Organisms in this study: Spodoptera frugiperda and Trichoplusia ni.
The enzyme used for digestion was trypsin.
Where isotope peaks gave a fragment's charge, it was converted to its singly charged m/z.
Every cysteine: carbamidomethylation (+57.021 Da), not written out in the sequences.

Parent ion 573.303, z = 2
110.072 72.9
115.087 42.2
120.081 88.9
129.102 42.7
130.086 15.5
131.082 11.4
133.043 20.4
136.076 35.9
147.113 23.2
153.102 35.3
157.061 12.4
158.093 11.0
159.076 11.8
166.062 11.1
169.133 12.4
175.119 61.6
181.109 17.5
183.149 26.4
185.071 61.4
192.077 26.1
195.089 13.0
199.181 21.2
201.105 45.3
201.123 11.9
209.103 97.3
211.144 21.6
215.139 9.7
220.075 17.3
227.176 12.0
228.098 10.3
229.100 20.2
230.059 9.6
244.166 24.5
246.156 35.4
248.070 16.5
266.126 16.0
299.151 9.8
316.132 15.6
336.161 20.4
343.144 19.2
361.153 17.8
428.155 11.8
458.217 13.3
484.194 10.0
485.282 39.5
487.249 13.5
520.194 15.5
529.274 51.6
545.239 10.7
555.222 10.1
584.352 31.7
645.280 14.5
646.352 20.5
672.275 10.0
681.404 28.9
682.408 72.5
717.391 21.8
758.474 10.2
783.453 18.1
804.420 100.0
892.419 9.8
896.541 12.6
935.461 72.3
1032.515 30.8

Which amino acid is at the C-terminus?
Arginine, written R.

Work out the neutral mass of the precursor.
Evaluating 2 × (m/z − 1.00728) gives 1144.591 Da.

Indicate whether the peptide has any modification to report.
Modifications to report: none.

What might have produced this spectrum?
LPMSATEQLR, 0.99

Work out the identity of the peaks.
158.093	y1-NH3
175.119	y1
183.149	a2
211.144	b2
316.132	internal PMS
646.352	y5
717.391	y6
804.420	y7
935.461	y8
1032.515	y9

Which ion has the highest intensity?
m/z 804.420 is labelled y7, which refers to the last 7 residues (SATEQLR), charge 1+.

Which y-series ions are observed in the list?
y1, y5, y6, y7, y8 and y9.

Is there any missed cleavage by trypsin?
No missed cleavages.